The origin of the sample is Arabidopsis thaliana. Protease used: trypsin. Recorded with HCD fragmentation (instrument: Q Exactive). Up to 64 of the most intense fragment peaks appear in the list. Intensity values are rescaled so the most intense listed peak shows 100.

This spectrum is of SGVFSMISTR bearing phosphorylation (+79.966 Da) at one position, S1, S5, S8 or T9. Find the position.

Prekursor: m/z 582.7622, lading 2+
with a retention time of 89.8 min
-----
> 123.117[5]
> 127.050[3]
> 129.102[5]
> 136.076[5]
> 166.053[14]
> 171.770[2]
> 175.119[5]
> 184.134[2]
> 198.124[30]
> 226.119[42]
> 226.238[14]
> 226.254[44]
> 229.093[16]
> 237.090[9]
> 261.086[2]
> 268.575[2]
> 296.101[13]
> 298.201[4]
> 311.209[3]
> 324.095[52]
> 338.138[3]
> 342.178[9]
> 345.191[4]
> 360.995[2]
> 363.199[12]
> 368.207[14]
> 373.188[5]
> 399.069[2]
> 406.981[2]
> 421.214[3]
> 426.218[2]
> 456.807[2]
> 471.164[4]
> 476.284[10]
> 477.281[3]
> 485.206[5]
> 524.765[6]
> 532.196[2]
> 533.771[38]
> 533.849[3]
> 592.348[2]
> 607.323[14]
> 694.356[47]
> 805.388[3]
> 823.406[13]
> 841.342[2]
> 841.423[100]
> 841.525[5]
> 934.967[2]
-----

The modification lies on S1, hence S(+79.97)GVFSMISTR. What is seen for b3+ at 324.095, y6+ at 694.356 and y7+ at 841.423 fits S1 and does not fit S5. Compatible with b3+ at 324.095, y6+ at 694.356 and y7+ at 841.423: S1. Not compatible: S8. With the modification on S1 there is a fit to b3+ at 324.095, y6+ at 694.356 and y7+ at 841.423; with it on T9 there is not.

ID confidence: 99%
Fragment ions:
127.050 b2-H3PO4+
175.119 y1+
226.119 b3-H3PO4+
296.101 a3+
324.095 b3+
345.191 y3-H2O+
363.199 y3+
373.188 b4-H3PO4+
421.214 y7++
471.164 b4+
476.284 y4+
533.771 prec-H3PO4++
607.323 y5+
694.356 y6+
823.406 y7-H2O+
841.423 y7+